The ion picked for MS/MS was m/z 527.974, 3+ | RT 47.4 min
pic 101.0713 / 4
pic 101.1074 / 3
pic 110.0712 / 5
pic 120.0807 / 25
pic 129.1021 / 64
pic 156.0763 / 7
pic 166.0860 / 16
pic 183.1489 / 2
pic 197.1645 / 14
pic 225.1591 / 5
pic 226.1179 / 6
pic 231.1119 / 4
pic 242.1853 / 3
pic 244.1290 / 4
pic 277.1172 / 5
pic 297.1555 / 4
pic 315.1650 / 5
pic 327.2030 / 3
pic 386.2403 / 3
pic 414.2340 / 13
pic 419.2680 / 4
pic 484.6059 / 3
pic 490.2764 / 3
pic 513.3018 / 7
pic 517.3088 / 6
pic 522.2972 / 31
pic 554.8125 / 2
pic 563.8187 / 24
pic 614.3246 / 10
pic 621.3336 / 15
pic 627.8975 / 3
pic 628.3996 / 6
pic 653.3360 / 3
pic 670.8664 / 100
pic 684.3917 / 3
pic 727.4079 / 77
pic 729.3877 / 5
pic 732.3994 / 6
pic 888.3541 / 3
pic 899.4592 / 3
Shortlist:
#1 KIVDQIRPDRQTL (0.99)
Modified residues: none
Molecular formula: C68H120N22O21
Matched intensity: 56%
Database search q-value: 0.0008
Termini: one end was not made by the enzyme
Order not shown by the fragments: Q5-R7, P8-D9, R10-L13
Explained peaks: y11^2 (670.8664), y12^2 (727.4079), parent-NH3^3 (522.2972), y9^2 (563.8187), y10^2 (621.3336), y5-H2O (614.3246), y4 (517.3088), b2-NH3 (225.1591), y6 (729.3877), Imm-Q (101.0713), b2 (242.1853), a1 (101.1074), y9-H2O^2 (554.8125)

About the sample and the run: Sample from Homo sapiens. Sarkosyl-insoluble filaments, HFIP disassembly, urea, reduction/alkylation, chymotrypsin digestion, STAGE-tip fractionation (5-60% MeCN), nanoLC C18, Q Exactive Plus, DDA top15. Experimental condition: material: prefrontal cortex, sarkosyl-insoluble filament extract; clinical group: FTLD-TDP type C; extract: sarkosyl-insoluble, chymotrypsin digest; fraction: 4. The protein sample was treated with chymotrypsin for digestion. Run on Q Exactive Plus, fragmented with HCD.